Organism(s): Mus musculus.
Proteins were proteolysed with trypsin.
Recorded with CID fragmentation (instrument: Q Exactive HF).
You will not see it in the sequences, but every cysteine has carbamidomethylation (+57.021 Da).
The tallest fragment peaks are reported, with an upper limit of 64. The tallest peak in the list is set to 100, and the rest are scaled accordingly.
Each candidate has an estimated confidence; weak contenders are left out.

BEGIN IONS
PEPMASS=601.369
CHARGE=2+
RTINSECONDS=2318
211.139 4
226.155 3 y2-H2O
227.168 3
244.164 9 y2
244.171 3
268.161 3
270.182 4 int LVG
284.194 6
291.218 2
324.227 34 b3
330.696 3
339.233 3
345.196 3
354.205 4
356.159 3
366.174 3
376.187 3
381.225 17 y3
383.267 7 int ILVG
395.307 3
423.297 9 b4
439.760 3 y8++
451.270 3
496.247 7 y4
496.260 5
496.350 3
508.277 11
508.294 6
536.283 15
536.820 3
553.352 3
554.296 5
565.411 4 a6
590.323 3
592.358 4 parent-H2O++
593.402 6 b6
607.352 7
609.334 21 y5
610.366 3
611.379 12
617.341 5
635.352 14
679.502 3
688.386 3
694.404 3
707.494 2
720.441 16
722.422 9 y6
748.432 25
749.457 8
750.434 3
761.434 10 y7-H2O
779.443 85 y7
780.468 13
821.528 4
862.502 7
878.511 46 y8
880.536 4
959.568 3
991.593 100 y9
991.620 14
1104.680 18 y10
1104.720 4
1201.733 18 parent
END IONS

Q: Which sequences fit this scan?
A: PILVGLLDHPK (prob. 0.99)

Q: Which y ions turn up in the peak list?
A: y2, y3, y4, y5, y6, y7, y8, y9 and y10.

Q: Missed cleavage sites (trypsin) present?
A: Missed cleavages: none.

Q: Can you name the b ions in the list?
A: b3, b4 and b6.